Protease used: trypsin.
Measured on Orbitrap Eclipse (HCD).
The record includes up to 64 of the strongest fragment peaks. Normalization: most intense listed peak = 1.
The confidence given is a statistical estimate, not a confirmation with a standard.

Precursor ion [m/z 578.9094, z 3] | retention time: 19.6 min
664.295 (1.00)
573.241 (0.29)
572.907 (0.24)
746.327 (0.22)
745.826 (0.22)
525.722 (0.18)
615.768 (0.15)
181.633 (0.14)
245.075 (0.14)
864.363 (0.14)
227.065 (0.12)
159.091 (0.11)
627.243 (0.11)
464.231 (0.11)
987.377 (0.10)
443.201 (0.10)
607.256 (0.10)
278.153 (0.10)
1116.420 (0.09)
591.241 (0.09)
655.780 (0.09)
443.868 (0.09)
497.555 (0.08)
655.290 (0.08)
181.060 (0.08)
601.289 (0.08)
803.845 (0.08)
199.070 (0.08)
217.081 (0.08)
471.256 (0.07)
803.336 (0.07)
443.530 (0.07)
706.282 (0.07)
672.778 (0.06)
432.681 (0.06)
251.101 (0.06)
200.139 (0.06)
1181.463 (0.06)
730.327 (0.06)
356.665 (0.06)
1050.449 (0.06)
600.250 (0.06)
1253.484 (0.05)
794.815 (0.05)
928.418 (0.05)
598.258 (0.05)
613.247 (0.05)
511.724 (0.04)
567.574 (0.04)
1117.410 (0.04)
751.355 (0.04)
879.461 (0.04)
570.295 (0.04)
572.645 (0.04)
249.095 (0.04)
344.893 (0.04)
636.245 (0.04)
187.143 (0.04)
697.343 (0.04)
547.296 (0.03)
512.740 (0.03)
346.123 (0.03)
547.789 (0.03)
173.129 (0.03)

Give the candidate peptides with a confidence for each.
EDYPNRDDEHWMK [confident, 99%]

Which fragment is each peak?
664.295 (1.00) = y10++
573.241 (0.29) = precursor-NH3+++
572.907 (0.24) = precursor-H2O+++
746.327 (0.22) = y11++ iso1
745.826 (0.22) = y11++
525.722 (0.18) = ?
615.768 (0.15) = y9++
181.633 (0.14) = ?
245.075 (0.14) = b2
864.363 (0.14) = ?
227.065 (0.12) = b2-H2O
159.091 (0.11) = imm(W)
627.243 (0.11) = b10-H2O++
464.231 (0.11) = y3
987.377 (0.10) = b8-H2O
443.201 (0.10) = y10+++
607.256 (0.10) = y9-NH3++
278.153 (0.10) = y2
1116.420 (0.09) = b9-H2O
591.241 (0.09) = ?
655.780 (0.09) = y10-NH3++
443.868 (0.09) = ?
497.555 (0.08) = y11+++
655.290 (0.08) = y10-H2O++
181.060 (0.08) = ?
601.289 (0.08) = y4
803.845 (0.08) = y12++ iso1
199.070 (0.08) = ?
217.081 (0.08) = a2
471.256 (0.07) = ?
803.336 (0.07) = y12++
443.530 (0.07) = ?
706.282 (0.07) = ?
672.778 (0.06) = ?
432.681 (0.06) = ?
251.101 (0.06) = ?
200.139 (0.06) = ?
1181.463 (0.06) = ?
730.327 (0.06) = y5
356.665 (0.06) = y5-H2O++
1050.449 (0.06) = ?
600.250 (0.06) = ?
1253.484 (0.05) = b10-H2O
794.815 (0.05) = b12++
928.418 (0.05) = ?
598.258 (0.05) = internal-PNRDD
613.247 (0.05) = ?
511.724 (0.04) = ?
567.574 (0.04) = ?
1117.410 (0.04) = b9-NH3
751.355 (0.04) = ?
879.461 (0.04) = ?
570.295 (0.04) = ?
572.645 (0.04) = ?
249.095 (0.04) = ?
344.893 (0.04) = ?
636.245 (0.04) = b10++
187.143 (0.04) = ?
697.343 (0.04) = ?
547.296 (0.03) = ?
512.740 (0.03) = ?
346.123 (0.03) = ?
547.789 (0.03) = ?
173.129 (0.03) = ?